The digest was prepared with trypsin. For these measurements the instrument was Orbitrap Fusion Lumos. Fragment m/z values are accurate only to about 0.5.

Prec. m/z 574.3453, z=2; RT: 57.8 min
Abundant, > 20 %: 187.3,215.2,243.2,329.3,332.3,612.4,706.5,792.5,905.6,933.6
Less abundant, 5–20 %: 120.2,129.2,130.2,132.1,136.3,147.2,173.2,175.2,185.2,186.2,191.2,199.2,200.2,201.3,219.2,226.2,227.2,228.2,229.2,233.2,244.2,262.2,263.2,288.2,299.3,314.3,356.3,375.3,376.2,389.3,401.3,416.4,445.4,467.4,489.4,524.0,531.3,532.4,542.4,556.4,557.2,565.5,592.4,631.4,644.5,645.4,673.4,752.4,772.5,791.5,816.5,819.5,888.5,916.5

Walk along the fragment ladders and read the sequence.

The 2+ precursor at m/z 574.3453 corresponds to a neutral mass of 1146.676 Da.

The y-ion series, read from the C-terminus, with a start of 19.018 (water plus a proton):
y1 147.2: +128.2 = K/Q
y2 332.3: +185.1 = K(+57.02)
y3 445.4: +113.1 = L/I
y4 592.4: +147.0 = F
y5 706.5: +114.1 = N
y6 819.5: +113.0 = L/I
y7 933.6: +114.1 = N
Between the last y ion and the whole peptide (MH+): 214.1 = a gap that could be D + V, or L/I + T

b series | from N-terminus | start H+ (1.007):
b2 215.2: +214.2 = a gap that could be D + V, or L/I + T
b3 329.3: +114.1 = N
b5 556.4: +227.1 = a gap that could be A + R, or K/Q + V, or L/I + N
b7 816.5: +260.1 = a gap that could be E + M, or F + L/I, or L/I + M(+15.99), or P + Y
From the last b ion to the whole peptide (MH+ - H2O): 313.2 = a gap, left open

These singly charged ions give only part of the sequence: [214.2]NLNFLK(cam)(K/Q). L is written for L/I.

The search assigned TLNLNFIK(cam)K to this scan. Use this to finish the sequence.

TL accounts for the 214.2 gap (calc. 214.132).
The peptide's calculated mass is 1146.676 Da.

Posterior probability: 0.90
Explained peaks: {"y1": 147.2, "y2": 332.3, "y3": 445.4, "y4": 592.4, "y5": 706.5, "y6": 819.5, "y7": 933.6, "y7^2+": 467.4, "y8^2+": 524.0, "b2": 215.2, "b3": 329.3, "b5": 556.4, "b7": 816.5, "y1-H2O": 129.2, "y2-H2O": 314.3, "y7-NH3": 916.5, "a2": 187.3, "precursor-H2O^2+": 565.5, "immonium F": 120.2}